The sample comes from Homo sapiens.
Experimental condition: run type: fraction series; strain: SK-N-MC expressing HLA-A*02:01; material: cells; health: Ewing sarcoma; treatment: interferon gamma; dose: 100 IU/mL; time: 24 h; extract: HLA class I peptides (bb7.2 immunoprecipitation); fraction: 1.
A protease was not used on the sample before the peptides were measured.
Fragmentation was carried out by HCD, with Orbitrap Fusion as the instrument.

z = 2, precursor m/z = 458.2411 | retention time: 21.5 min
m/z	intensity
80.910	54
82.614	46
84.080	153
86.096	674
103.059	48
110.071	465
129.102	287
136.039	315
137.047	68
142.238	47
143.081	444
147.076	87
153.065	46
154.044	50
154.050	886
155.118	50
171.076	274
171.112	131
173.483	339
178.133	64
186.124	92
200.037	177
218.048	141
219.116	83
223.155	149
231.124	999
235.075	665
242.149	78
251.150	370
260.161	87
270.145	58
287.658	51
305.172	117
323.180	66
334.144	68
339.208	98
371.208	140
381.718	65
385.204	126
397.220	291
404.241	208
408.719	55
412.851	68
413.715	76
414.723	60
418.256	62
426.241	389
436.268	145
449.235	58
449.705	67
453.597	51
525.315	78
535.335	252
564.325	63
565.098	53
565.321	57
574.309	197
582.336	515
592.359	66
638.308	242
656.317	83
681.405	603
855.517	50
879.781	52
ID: SM[Oxidation]VGKHLGA
Posterior probability: 99%
PTMs: oxidation on M2
Chemical formula: C38H66N12O12S
Precursor mass error: +3.6 ppm
Bond coverage: 8 of 8
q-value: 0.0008
Measured neutral mass: 914.468 Da
Residues whose order the peaks leave open: none
Peak annotations:
* 84.080 = immonium K-NH3
* 86.096 = immonium L/I
* 110.071 = immonium H
* 147.076 = y2
* 171.076 = b2-CH4SO
* 235.075 = b2
* 242.149 = y3-H2O
* 260.161 = y3
* 270.145 = b3-CH4SO
* 323.180 = internal-GKH
* 334.144 = b3
* 385.204 = b7++
* 397.220 = y4
* 413.715 = b8++
* 414.723 = y8++
* 426.241 = p-CH4SO++
* 436.268 = internal-GKHL
* 449.235 = p-H2O++
* 525.315 = y5
* 582.336 = y6
* 638.308 = b6-H2O
* 656.317 = b6
* 681.405 = y7